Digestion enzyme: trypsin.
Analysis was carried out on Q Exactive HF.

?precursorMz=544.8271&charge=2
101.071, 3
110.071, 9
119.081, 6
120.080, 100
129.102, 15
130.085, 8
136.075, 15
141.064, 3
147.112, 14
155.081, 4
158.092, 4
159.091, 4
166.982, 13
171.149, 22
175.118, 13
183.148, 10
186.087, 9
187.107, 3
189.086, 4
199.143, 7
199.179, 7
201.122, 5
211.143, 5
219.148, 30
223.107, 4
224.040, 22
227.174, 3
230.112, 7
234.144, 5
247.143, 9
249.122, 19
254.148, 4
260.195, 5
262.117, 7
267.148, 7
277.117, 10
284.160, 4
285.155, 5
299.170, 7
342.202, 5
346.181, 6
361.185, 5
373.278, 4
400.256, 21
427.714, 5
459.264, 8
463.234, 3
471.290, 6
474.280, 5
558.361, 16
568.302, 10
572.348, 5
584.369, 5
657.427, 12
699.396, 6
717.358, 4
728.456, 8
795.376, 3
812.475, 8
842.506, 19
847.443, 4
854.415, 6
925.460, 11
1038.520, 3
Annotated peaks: 147.112 y1; 260.195 y2; 373.278 y3; 558.361 y5; 657.427 y6; 728.456 y7; 842.506 y8; 247.143 b2; 361.185 b3; 129.102 y1-H2O; 130.085 y1-NH3; 219.148 a2; 285.155 int NAV; 299.170 int GQL; 101.071 imm. Q; 120.080 imm. F
Top candidate: VFNAVGQLLK (almost certain)
Modified residues: none; Chemical formula: C51H85N13O13; Explained intensity: 42%; Backbone bonds with an ion: 7 of 9; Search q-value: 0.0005; Order not shown by the fragments: V1-F2, G6-Q7